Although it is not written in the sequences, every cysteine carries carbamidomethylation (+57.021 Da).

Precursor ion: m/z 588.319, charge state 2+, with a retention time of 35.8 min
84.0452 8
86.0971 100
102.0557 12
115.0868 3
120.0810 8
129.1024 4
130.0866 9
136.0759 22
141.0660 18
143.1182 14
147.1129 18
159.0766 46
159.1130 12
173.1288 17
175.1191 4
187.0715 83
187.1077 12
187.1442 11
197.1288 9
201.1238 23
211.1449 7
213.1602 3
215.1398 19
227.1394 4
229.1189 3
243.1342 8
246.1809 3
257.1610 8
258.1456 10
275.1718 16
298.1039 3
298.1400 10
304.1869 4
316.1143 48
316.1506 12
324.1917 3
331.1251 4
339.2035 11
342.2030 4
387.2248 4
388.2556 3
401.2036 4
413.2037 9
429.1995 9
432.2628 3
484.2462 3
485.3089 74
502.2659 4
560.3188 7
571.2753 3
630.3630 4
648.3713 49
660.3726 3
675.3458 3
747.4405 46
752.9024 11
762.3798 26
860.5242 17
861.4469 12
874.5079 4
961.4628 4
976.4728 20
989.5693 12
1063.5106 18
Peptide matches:
1) GEEIVYPIQK (0.99)
PTMs: none | Explained intensity: 68% | Backbone bonds with an ion: 8 of 9 | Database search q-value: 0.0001 | Neutral mass: 1174.623 Da
Annotated peaks:
| m/z | ion |
|---|---|
| 86.0971 | imm. L/I |
| 187.0715 | b2 |
| 485.3089 | y4 |
| 648.3713 | y5 |
| 316.1143 | b3 |
| 159.0766 | a2 |
| 747.4405 | y6 |
| 136.0759 | imm. Y |
| 215.1398 | int. EI-CO |
| 147.1129 | y1 |
| 860.5242 | y7 |
| 275.1718 | y2 |
| 989.5693 | y8 |
| 102.0557 | imm. E |
| 339.2035 | int. PIQ |
| 258.1456 | y2-NH3 |
| 130.0866 | y1-NH3 |
| 429.1995 | b4 |
| 257.1610 | y2-H2O |
| 243.1342 | int. EI |
| 84.0452 | imm. E-H2O |
| 211.1449 | int. PI |
| 401.2036 | a4 |
| 342.2030 | int. EIV |
| 129.1024 | y1-H2O |
| 502.2659 | int. YPIQ |
| 388.2556 | y3 |
| 324.1917 | int. EIV-H2O |
| 213.1602 | int. IV |
| 298.1039 | b3-H2O |

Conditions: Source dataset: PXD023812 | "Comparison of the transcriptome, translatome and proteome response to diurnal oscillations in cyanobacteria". Sample origin: Synechocystis sp. PCC 6803 substr. GT-I. Recorded for this sample: strain: PCC 6803 substrain GT-I; material: cells; medium: BG-11; setting: turbidostat photobioreactor, artificial day-night light regime, 7% CO2. Cleavage enzyme: trypsin. The fragmentation method was HCD, and the measurements were made on Q Exactive HF.